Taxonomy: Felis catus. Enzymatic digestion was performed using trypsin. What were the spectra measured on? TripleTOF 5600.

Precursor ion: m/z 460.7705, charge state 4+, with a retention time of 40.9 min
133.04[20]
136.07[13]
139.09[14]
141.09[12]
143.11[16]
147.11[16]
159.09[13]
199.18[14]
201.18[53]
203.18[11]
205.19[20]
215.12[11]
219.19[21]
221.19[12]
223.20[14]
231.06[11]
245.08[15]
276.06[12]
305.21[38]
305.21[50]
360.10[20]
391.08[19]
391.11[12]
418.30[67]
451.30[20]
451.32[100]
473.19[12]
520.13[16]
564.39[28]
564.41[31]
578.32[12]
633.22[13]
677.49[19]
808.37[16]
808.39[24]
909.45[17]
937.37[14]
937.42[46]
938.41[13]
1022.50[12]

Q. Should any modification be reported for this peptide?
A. Modified: yes (an iTRAQ 8-plex tag on the N-terminus, carbamidomethylation on C2 and an iTRAQ 8-plex tag on K10).

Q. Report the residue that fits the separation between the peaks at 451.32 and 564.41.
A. With a residue mass of 113.08, leucine or isoleucine (L/I) matches the gap of 113.09.

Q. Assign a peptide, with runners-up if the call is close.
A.
- [iTRAQ8plex]-IC[Carbamidomethyl]DDELILIK[iTRAQ8plex] (0.99)

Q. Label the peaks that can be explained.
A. Imm-C(cam) (133.04) | intact tag (305.21) | internal-DDE (360.10) | b1 (418.30) | y1 (451.32) | internal-C[Carbamidomethyl]DDE (520.13) | y2 (564.41) | y3 (677.49) | b4 (808.39) | b5 (937.42)